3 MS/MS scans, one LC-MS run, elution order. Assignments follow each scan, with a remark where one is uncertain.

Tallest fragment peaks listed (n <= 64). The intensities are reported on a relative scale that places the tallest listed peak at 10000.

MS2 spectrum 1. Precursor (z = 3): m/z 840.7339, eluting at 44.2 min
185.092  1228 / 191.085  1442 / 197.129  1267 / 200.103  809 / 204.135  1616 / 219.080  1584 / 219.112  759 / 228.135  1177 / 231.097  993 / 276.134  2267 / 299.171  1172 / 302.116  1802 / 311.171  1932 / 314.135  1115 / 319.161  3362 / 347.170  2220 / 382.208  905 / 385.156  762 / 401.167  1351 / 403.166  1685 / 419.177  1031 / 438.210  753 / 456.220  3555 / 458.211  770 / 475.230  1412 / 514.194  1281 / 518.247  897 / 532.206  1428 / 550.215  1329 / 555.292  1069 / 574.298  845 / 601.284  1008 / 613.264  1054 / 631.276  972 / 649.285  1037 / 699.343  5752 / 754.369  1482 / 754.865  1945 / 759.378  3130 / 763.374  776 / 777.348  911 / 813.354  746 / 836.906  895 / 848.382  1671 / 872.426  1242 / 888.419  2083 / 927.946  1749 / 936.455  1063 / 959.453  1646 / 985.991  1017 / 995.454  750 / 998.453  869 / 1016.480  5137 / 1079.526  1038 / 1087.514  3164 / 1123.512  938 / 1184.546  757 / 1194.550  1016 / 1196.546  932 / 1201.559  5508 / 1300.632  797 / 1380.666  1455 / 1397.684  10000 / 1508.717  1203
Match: none found

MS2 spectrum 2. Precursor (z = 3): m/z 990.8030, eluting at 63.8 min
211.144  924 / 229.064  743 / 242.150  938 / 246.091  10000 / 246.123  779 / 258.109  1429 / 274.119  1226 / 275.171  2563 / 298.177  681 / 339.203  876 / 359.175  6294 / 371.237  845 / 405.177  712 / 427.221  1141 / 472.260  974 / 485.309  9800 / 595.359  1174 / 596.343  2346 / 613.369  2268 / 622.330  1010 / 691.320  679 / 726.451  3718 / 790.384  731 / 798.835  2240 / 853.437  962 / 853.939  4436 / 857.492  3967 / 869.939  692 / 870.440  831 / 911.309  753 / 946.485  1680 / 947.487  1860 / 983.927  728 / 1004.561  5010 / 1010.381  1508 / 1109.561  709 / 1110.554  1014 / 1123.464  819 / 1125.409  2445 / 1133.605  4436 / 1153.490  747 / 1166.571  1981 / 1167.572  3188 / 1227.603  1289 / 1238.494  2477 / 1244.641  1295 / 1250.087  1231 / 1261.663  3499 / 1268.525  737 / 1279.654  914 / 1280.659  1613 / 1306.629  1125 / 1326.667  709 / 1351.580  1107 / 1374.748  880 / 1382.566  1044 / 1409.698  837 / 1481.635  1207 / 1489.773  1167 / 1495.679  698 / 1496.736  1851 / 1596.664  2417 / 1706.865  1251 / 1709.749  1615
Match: unidentified
Some peaks fit a peptide that may have been co-isolated: SWPLSELGYGVVNDDVTK [z=2] - 274.119 -> b2+, 691.320 -> y6+, 790.384 -> y7+, 870.440 -> b8+, 946.485 -> y9+, 1109.561 -> y10+, 1166.571 -> y11+, 1279.654 -> y12+

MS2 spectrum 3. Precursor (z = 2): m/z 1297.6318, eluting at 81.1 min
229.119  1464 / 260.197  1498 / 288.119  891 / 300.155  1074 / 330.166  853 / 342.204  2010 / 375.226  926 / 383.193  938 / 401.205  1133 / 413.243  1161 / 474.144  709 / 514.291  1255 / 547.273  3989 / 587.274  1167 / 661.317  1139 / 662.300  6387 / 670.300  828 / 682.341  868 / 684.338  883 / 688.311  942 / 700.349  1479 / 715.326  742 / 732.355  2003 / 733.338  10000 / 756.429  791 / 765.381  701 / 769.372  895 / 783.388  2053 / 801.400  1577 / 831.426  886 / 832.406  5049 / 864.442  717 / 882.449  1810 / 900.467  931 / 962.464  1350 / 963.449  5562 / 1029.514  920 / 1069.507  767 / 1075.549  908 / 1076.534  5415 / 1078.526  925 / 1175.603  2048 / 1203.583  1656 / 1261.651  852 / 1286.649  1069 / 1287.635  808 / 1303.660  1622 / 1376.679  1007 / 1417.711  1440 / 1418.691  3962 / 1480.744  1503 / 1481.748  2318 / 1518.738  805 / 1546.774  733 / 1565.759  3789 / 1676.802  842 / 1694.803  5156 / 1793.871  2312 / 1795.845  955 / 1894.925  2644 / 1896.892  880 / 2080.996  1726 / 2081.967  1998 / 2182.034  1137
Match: unknown

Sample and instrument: Species of origin: Photorhabdus laumondii. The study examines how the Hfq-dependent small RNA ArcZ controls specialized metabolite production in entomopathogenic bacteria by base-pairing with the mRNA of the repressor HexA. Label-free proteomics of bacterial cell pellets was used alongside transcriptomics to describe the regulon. The digest was prepared with trypsin. The measurements were made on Q Exactive.